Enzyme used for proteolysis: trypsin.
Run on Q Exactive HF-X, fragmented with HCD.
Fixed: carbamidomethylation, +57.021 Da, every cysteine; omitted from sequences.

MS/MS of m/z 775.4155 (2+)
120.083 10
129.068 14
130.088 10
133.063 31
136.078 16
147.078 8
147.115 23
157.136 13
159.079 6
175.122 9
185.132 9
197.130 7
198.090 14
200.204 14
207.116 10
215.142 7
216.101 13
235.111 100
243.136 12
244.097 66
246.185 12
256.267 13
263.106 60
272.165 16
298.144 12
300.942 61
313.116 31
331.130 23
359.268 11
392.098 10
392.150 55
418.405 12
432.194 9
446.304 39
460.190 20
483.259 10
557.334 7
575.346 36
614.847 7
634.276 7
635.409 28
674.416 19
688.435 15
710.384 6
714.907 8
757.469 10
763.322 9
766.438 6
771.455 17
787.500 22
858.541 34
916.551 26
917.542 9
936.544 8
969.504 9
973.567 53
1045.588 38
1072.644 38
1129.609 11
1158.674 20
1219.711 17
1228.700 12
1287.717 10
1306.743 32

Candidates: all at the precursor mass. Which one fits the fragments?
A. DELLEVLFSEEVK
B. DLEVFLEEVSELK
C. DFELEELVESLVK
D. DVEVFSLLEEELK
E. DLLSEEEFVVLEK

C, DFELEELVESLVK. Matches among the b and y ions: 2 for A, 2 for B, 15 for C, 1 for D and 1 for E.

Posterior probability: 99%
Peak identities:
120.083 immonium F
130.088 y1-NH3
147.115 y1
235.111 a2
246.185 y2
263.106 b2
359.268 y3
392.150 b3
446.304 y4
557.334 y5-H2O
575.346 y5
634.276 b5
674.416 y6
763.322 b6
787.500 y7
916.551 y8
1045.588 y9
1158.674 y10
1287.717 y11